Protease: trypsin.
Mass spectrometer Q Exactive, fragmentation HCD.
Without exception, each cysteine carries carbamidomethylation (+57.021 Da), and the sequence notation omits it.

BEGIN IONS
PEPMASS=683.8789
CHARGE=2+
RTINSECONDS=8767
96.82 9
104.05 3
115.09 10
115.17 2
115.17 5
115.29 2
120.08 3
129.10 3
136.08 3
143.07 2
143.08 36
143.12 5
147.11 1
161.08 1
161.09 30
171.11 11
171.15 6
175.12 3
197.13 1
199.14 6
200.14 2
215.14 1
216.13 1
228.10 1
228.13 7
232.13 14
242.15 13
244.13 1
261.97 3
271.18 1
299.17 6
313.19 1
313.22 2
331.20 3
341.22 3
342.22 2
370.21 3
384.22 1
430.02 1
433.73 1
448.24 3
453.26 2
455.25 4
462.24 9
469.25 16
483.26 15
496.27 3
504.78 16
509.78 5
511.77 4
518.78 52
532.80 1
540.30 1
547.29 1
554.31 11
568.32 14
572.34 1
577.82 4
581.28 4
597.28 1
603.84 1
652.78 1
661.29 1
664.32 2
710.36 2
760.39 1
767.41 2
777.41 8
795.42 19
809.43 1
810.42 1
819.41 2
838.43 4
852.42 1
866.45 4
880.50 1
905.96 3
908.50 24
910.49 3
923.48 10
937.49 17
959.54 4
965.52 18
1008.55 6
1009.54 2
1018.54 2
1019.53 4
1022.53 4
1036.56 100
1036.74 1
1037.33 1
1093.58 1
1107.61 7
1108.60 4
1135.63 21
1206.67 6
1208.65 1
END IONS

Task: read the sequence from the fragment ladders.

The 2+ precursor ion, m/z 683.8789, has neutral mass 1365.743 Da.

Start at 19.018 (water plus a proton) and follow the y series from the C-terminus:
y2 161.09: +142.07 = perhaps A + A
y3 232.13: +71.04 = A
y4 331.20: +99.07 = V
y(n) 572.34: +241.14 = perhaps L/I + Q (order unknown)
How far from the last y ion to MH+? 794.41 = a gap that this step does not resolve

The b ladder begins at 1.007 (a proton) and is read from the N-terminus:
b2 199.14: +198.13 = perhaps V + V
b(n) 581.28: +382.14 = a gap that this step does not resolve
b(n) 795.42: +214.14 = perhaps L/I + T (order unknown)
b(n) 908.50: +113.08 = L/I
b(n) 965.52: +57.02 = G
b(n) 1036.56: +71.04 = A
b(n) 1135.63: +99.07 = V
b(n) 1206.67: +71.04 = A
Remaining mass between the last b ion and MH+ - H2O: 142.07 = perhaps A + A

Combined: (198.13 Da)(382.14 Da)(214.14 Da)LGAVA(142.07 Da). These steps give only the mass of each gap. Any L could be I.

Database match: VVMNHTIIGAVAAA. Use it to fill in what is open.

The gap of 198.13 is VV, calculated 198.137.
The gap of 382.14 is MNH, calculated 382.142.
The gap of 214.14 is TI, calculated 214.132.
The gap of 142.07 is AA, calculated 142.074.
The whole peptide comes to 1365.744 Da, against 1365.743 measured.

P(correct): 99%
Ion assignments:
1036.56 → b10
518.78 → b10++
143.08 → y2-H2O
161.09 → y2
908.50 → b8
1135.63 → b11
795.42 → b7
965.52 → b9
483.26 → b9++
568.32 → b11++
232.13 → y3
242.15 → internal-IGA
171.11 → internal-IG
777.41 → b7-H2O
228.13 → internal-GAV
1206.67 → b12
199.14 → b2
171.15 → a2
299.17 → internal-GAVA
509.78 → b10-H2O++
143.12 → internal-IG-CO
1019.53 → b10-NH3
581.28 → b5
104.05 → immonium M
341.22 → internal-IGAV
331.20 → y4
664.32 → b6-H2O
1018.54 → b10-H2O
453.26 → y10-H2O++
603.84 → b12++
215.14 → internal-TI
197.13 → internal-TI-H2O
572.34 → y7
313.19 → y4-H2O